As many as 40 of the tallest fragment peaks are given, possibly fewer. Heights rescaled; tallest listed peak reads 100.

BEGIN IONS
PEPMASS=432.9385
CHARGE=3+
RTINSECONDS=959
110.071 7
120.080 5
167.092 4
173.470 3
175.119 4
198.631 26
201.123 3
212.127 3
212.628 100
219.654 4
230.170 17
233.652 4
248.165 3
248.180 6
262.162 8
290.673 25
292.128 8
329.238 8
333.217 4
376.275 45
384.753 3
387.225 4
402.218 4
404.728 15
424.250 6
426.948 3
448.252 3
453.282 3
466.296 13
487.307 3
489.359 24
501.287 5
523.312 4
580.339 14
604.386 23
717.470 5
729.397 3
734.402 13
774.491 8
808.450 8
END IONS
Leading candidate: [+229.1629]-H[+57.0215]VGLDIK[+229.1629] (90%)
Modified residues: a TMT 6/10/11-plex tag on the N-terminus, carbamidomethylation on H1 and a TMT 6/10/11-plex tag on K7
Precursor mass error: -2.3 ppm
Share of listed intensity explained: 69%
Bonds covered: 6 of 6
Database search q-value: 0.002
Source protein: Isocitrate dehydrogenase [NAD] subunit 1, mitochondrial (CTHT_0055800, G0SC38)
Species: Chaetomium thermophilum
Measured neutral mass: 1295.794 Da
Residues the ladder does not order: none
Explained peaks: H immonium 110.071, b1²⁺ 212.628, intact tag 230.170, b2²⁺ 262.162, b3²⁺ 290.673, y1 376.275, b5²⁺ 404.728, b1 424.250, y2 489.359, b2 523.312, b3 580.339, y3 604.386, y4 717.470, y5 774.491, b5 808.450

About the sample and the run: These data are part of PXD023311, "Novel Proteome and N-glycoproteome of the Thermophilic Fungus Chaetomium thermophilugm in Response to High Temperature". Sample species: Thermochaetoides thermophila. Conditions of this sample: strain: CGMCC 3.17990; material: mycelium; medium: CCM medium; time: 3 days growth; temperature: 30, 50 and 55 °C mixed in one TMT set; fraction: 7. The proteins were cleaved with trypsin. MS instrument: Q Exactive Plus | fragmentation: HCD.